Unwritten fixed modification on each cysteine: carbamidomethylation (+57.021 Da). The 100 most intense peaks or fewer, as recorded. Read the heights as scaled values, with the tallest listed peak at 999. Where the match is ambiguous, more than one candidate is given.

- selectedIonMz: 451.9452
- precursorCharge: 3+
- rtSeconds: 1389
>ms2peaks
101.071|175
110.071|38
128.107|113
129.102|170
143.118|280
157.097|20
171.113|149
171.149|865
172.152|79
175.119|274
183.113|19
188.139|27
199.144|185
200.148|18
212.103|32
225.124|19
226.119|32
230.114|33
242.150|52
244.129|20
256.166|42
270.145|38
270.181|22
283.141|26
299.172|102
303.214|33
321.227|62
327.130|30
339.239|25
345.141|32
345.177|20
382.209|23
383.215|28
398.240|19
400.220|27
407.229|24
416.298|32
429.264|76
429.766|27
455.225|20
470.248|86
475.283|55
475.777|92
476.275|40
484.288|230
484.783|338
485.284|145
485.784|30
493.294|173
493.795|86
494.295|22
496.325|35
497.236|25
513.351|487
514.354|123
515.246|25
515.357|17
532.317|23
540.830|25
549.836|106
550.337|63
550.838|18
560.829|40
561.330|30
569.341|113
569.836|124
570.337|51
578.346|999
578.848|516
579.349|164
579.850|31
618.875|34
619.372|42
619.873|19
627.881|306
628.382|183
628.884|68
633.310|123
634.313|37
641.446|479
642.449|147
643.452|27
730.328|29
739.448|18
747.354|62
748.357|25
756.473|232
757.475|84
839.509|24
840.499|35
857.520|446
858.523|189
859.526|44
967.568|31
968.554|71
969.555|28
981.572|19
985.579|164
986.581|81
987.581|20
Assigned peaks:
175.12 y1 +R
303.21 y2 +K
416.30 y3 +L
513.35 y4 +P
641.45 y5 +K
321.23 y5 2+
756.47 y6 +D
857.52 y7 +T
429.26 y7 2+
985.58 y8 +Q
493.29 y8 2+
549.84 y9 2+ +L
578.35 y10 2+ +G
627.88 y11 2+ +V
199.14 b2 +VV
256.17 b3 +G
496.33 y4-NH3
739.45 y6-NH3
839.51 y7-H2O
840.50 y7-NH3
967.57 y8-H2O
968.55 y8-NH3
484.29 y8-H2O 2+
484.78 y8-NH3 2+
540.83 y9-H2O 2+
569.34 y10-H2O 2+
569.84 y10-NH3 2+
618.88 y11-H2O 2+
619.37 y11-NH3 2+
171.15 a2
129.10 internal-VG-CO
143.12 internal-GL-CO
157.10 internal-VG
171.11 internal-GL
212.10 internal-QT-H2O
230.11 internal-QT
242.15 internal-LQ
244.13 internal-DK
270.18 internal-VGL
299.17 internal-GLQ
327.13 internal-QTD-H2O
339.24 internal-KPL
345.14 internal-QTD
345.18 internal-TDK
398.24 internal-VGLQ
400.22 internal-GLQT
101.07 imm(Q)
172.15 a2 isotope
200.15 b2 isotope
429.77 y7 2+ isotope
485.28 y8-NH3 2+ isotope
485.78 y8-NH3 2+ 2nd isotope
493.80 y8 2+ isotope
494.30 y8 2+ 2nd isotope
514.35 y4 isotope
515.36 y4 2nd isotope
550.34 y9 2+ isotope
550.84 y9 2+ 2nd isotope
570.34 y10-NH3 2+ isotope
578.85 y10 2+ isotope
579.35 y10 2+ 2nd isotope
579.85 y10 2+ 3rd isotope
619.87 y11-NH3 2+ isotope
628.38 y11 2+ isotope
628.88 y11 2+ 2nd isotope
642.45 y5 isotope
643.45 y5 2nd isotope
757.48 y6 isotope
858.52 y7 isotope
859.53 y7 2nd isotope
969.56 y8-NH3 isotope
986.58 y8 isotope
987.58 y8 2nd isotope
Potential peptides:
#1 VVGLQTDKPLKR (99%)
PTMs: none
Molecular formula: C60H108N18O17
Calculated monoisotopic mass: 1352.8140 Da
Precursor error: -0.2 ppm
Explained intensity: 90%
Bond coverage: 11 of 11
Residues whose order the peaks leave open: none

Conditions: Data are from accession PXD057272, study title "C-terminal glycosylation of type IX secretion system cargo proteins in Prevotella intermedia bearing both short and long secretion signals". Sample: Prevotella intermedia ATCC 25611 = DSM 20706. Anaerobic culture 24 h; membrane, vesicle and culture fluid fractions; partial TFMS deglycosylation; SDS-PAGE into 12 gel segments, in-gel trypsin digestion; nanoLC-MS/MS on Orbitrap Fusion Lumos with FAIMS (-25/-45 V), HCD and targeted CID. Proteins were subjected to digestion with trypsin. MS/MS acquired on Orbitrap Fusion Lumos.